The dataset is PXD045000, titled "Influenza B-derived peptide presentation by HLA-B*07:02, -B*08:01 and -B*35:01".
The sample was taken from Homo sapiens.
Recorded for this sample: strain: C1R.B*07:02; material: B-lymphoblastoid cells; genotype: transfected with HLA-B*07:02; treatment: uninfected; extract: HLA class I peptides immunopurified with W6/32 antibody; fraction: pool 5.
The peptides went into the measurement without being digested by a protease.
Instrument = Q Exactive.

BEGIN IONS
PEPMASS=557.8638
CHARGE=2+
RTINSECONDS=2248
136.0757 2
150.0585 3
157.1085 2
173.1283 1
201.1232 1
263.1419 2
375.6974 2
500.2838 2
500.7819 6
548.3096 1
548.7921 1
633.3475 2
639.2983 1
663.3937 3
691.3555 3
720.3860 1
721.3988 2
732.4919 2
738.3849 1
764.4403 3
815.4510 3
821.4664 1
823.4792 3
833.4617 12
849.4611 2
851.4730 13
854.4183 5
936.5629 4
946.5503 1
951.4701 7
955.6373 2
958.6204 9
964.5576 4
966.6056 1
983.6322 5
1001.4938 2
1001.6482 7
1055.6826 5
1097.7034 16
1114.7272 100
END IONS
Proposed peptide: RPILRIPHL (confidence 0.90)
Molecular formula: C52H91N17O10
Monoisotopic mass: 1113.7135 Da
Matched intensity: 48%
Bonds covered: 2 of 8
Precursor neutral mass: 1113.713 Da
Residues the ladder does not order: P2-H8
Identified fragments:
b(6)-NH3: 732.49
a(8): 955.64
y(8): 958.62
b(8)-NH3: 966.61
b(8): 983.63
parent: 1114.73